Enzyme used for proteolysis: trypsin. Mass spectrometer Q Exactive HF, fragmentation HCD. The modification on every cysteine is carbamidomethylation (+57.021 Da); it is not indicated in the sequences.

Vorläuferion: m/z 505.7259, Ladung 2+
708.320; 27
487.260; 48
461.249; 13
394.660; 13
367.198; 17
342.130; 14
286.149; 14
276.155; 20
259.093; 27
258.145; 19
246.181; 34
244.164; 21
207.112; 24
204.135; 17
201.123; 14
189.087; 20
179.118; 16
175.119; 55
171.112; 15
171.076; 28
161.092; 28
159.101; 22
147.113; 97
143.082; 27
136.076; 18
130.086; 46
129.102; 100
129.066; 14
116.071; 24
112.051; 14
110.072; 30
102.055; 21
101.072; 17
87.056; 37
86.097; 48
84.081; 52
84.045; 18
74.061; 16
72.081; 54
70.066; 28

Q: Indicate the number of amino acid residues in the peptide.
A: It contains 9 residues.

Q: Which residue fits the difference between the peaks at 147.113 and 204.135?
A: The distance between the peaks is 57.022, which fits the residue mass of glycine (G), 57.021.

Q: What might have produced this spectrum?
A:
* STNPDEYGK	99%

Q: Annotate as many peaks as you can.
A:
y1 +K	147.113
y2 +G	204.135
y3 +Y	367.198
y6 +PDE	708.320
b2 +ST	189.087
y1-H2O	129.102
y1-NH3	130.086
b2-H2O	171.076
a2	161.092
PDE internal	342.130
P immonium	70.066
T immonium	74.061
E-H2O immonium	84.045
K-NH3 immonium	84.081
N immonium	87.056
E immonium	102.055
Y immonium	136.076

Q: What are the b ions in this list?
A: b2.

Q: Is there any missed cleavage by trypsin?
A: None.

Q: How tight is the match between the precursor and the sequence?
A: The calculated m/z equals 505.7249; accordingly, the error equals +2.0 ppm.

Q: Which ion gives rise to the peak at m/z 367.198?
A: Identity of m/z 367.198: y3 - the last 3 residues (YGK), charge 1+.